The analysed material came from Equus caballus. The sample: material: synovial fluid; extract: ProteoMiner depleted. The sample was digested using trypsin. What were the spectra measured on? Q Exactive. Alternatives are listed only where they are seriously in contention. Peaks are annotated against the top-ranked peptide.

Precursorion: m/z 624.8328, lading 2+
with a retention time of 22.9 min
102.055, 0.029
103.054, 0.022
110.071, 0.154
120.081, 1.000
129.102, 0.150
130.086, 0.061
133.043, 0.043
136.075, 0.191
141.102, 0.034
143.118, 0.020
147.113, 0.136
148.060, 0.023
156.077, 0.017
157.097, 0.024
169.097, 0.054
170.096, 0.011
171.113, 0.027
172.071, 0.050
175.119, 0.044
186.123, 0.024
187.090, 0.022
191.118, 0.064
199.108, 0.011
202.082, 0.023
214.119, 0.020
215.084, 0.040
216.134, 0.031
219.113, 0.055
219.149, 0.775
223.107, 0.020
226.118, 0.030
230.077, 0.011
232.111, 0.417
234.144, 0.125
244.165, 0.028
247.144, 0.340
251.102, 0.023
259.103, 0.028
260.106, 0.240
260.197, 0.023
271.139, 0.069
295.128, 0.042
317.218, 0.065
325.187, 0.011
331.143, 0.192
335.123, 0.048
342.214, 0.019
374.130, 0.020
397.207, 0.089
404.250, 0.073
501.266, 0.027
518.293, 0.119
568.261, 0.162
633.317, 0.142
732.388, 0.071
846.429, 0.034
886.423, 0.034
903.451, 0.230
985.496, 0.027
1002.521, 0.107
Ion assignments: y1 +K = 147.11, y2 +L = 260.20, y3 +G = 317.22, y4 +S = 404.25, y5 +N = 518.29, y6 +D = 633.32, y7 +V = 732.39, y8 +N = 846.43, y9 +G = 903.45, y10 +V = 1002.52, b2 +VF = 247.14, y1-H2O = 129.10, y1-NH3 = 130.09, y5-NH3 = 501.27, y9-NH3 = 886.42, y10-NH3 = 985.50, a2 = 219.15, internal-GL-CO = 143.12, internal-VG = 157.10, internal-GL = 171.11, internal-GN = 172.07, internal-NV-CO = 186.12, internal-NS = 202.08, internal-NV = 214.12, internal-DN = 230.08, internal-NSG = 259.10, internal-VGN = 271.14, internal-DNSG = 374.13, imm(F) = 120.08
Suggested sequence: VFVGNVDNSGLK (confident, 99%)
Modified residues: none
Monoisotopic mass: 1247.6510 Da
Precursor mass error: +0.0 ppm
Share of listed intensity explained: 62%
Bonds covered: 10 of 11
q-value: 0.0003
Neutral mass: 1247.651 Da
Order not fixed by the main ion series: V1-F2